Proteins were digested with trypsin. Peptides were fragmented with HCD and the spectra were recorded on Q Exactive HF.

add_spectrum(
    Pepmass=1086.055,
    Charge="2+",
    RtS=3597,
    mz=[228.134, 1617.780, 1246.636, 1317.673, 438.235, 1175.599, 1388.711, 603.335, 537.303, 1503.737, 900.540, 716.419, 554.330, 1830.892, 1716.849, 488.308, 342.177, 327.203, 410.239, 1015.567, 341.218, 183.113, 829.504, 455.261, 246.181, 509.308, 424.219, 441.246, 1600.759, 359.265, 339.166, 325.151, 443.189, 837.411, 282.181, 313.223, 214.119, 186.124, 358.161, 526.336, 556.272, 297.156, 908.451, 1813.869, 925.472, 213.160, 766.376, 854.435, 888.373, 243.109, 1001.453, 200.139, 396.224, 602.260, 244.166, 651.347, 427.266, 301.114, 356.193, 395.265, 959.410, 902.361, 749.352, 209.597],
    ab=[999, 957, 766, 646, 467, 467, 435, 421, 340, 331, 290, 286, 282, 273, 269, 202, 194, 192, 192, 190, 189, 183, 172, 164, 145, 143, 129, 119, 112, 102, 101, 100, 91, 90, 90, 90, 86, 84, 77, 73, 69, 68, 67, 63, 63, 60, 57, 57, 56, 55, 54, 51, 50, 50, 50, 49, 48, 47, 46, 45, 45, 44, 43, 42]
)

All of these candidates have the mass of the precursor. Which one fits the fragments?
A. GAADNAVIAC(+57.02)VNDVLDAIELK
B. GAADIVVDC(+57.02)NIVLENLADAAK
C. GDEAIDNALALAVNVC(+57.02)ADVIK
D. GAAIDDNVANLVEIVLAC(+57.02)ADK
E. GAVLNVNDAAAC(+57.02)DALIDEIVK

Which one? E, GAVLNVNDAAAC(+57.02)DALIDEIVK. b and y ions that find a matching peak: 3 for A, 0 for B, 1 for C, 0 for D and 22 for E.

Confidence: almost certain
Peak assignments: b3 (228.134), y15 (1617.780), y11 (1246.636), y12 (1317.673), b5-NH3 (438.235), y10 (1175.599), y13 (1388.711), y5 (603.335), b6-NH3 (537.303), y14 (1503.737), y8 (900.540), y6 (716.419), b6 (554.330), y17 (1830.892), y16 (1716.849), y4 (488.308), int(VLN) (327.203), y9 (1015.567), b4 (341.218), y7 (829.504), b5 (455.261), y2 (246.181), int(LNVN) (441.246), y15-NH3 (1600.759), y3 (359.265), int(NVND) (443.189), b9-NH3 (837.411), a4 (313.223), int(NV) (214.119), int(NV-CO) (186.124), int(IDE) (358.161), a6 (526.336), b10-NH3 (908.451), y17-NH3 (1813.869), b10 (925.472), int(VL) (213.160), b8-NH3 (766.376), b9 (854.435), a3 (200.139), b7-NH3 (651.347), a5 (427.266), int(NDA) (301.114)